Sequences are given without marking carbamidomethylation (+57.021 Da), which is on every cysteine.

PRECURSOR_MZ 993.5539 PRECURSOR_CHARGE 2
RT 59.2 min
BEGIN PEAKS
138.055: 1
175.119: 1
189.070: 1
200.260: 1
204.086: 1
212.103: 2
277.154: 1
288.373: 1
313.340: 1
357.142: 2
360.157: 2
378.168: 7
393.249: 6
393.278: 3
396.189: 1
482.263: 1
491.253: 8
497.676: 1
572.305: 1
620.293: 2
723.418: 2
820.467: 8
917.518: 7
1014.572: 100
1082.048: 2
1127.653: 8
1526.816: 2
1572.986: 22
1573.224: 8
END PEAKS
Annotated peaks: y1 at 175.119, y7 at 723.418, y8 at 820.467, y9 at 917.518, y10 at 1014.572, y11 at 1127.653
Peptide call: SLSSGLSGGLLPPPPPPAVSR
Estimated probability: 90%
Formula: C89H148N24O27; Calculated monoisotopic mass: 1985.0946 Da; Error: -0.7 ppm; Matched intensity: 61%; Bonds covered: 6 of 20; Protein: DUF1681 domain-containing protein (G4V5L5); Location: 177-197; Protein's organism: Schistosoma mansoni; Measured neutral mass: 1985.093 Da; Order taken from the database: S1-L10, P15-S20

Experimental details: The biological source of the sample is Schistosoma mansoni. Enzyme: trypsin.